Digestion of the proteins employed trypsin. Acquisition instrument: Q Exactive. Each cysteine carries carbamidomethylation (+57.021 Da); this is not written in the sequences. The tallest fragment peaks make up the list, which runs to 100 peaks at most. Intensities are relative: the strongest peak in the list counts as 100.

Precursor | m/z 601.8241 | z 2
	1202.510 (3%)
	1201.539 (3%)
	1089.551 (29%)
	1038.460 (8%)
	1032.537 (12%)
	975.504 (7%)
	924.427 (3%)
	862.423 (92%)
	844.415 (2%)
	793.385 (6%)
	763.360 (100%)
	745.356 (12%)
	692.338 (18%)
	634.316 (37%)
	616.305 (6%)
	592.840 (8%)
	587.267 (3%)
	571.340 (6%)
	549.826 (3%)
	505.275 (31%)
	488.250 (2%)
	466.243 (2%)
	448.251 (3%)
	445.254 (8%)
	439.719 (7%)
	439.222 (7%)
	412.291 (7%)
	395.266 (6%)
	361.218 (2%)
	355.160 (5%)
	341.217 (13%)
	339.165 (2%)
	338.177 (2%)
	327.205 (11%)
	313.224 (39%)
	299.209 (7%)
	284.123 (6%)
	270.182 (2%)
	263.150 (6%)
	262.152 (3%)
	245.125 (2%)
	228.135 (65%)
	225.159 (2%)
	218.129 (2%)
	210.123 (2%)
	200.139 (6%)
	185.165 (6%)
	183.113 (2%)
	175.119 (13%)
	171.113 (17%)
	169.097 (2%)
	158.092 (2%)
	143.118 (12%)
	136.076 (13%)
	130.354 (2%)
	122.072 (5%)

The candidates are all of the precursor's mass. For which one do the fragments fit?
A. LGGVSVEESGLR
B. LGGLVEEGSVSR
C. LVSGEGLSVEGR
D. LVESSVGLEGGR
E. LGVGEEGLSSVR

Selected: B, LGGLVEEGSVSR. Compare the matched b and y ions: 8 for A, 15 for B, 2 for C, 2 for D and 8 for E.

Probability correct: 99%
Ions assigned: 143.118 a2; 158.092 y1-NH3; 171.113 b2; 175.119 y1; 200.139 a3; 210.123 b3-H2O; 228.135 b3; 245.125 y2-NH3; 262.152 y2; 270.182 GLV internal; 313.224 a4; 327.205 GGLV internal; 341.217 b4; 361.218 y3; 448.251 y4; 488.250 y9²⁺; 505.275 y5; 616.305 y6-H2O; 634.316 y6; 745.356 y7-H2O; 763.360 y7; 844.415 y8-H2O; 862.423 y8; 975.504 y9; 1032.537 y10; 1089.551 y11